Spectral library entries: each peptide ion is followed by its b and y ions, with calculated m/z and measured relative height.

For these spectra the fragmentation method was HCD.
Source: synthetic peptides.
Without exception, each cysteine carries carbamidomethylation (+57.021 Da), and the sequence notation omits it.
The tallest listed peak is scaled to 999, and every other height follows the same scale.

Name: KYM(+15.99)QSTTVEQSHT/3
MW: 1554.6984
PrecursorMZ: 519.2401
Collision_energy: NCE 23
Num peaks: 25
120.066 14 y1
236.611 28 y4^2
257.124 69 y2
301.132 83 y5^2
327.649 69 b5^2
344.156 166 y3
350.667 278 y6^2
378.173 28 b6^2
401.190 153 y7^2
428.697 42 b7^2
439.201 42 b3
451.714 42 y8^2
472.215 319 y4
478.231 42 b8^2
495.230 14 y9^2
542.753 28 b9^2
567.260 97 b4
601.258 999 y5
654.292 69 b5
700.326 402 y6
755.339 139 b6
801.374 278 y7
856.387 291 b7
902.421 28 y8
955.455 69 b8

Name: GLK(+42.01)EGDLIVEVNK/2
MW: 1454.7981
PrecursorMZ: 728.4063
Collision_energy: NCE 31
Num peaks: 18
147.113 110 y1
171.113 180 b2
261.156 450 y2
341.218 779 b3
360.224 310 y3
470.261 90 b4
489.267 470 y4
588.335 470 y5
642.309 40 b6
643.354 220 y11^2
701.419 240 y6
755.393 70 b7
814.503 240 y7
868.477 50 b8
929.530 120 y8
986.552 999 y9
1115.594 879 y10
1285.700 160 y11

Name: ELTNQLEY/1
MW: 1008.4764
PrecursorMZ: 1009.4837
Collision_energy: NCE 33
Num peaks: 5
182.081 73 y1
243.134 646 b2
458.225 475 b4
586.283 999 b5
699.367 329 b6

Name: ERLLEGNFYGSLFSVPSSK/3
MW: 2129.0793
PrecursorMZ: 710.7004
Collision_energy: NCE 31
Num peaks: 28
147.113 10 y1
234.145 70 y2
286.151 10 b2
321.177 60 y3
376.203 30 y7^2
406.717 30 b7^2
418.230 999 y4
480.251 110 b8^2
512.319 50 b4
517.298 110 y5
561.783 10 b9^2
590.293 20 b10^2
604.330 290 y6
633.809 20 b11^2
641.362 80 b5
690.351 20 b12^2
698.383 50 b6
751.398 480 y7
812.426 360 b7
864.483 80 y8
951.515 60 y9
959.495 360 b8
1008.536 240 y10
1122.558 50 b9
1171.599 50 y11
1179.579 30 b10
1266.611 70 b11
1379.695 30 b12

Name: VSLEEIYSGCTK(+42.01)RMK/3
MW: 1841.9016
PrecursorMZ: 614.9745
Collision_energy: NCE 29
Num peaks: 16
147.113 170 y1
187.108 310 b2
434.254 30 y3
461.733 30 y7^2
505.250 160 y8^2
586.781 529 y9^2
643.323 380 y10^2
705.408 20 y5
707.844 599 y11^2
772.366 909 y12^2
828.908 639 y13^2
872.424 999 y14^2
922.460 150 y7
1009.492 260 y8
1172.555 260 y9
1285.639 40 y10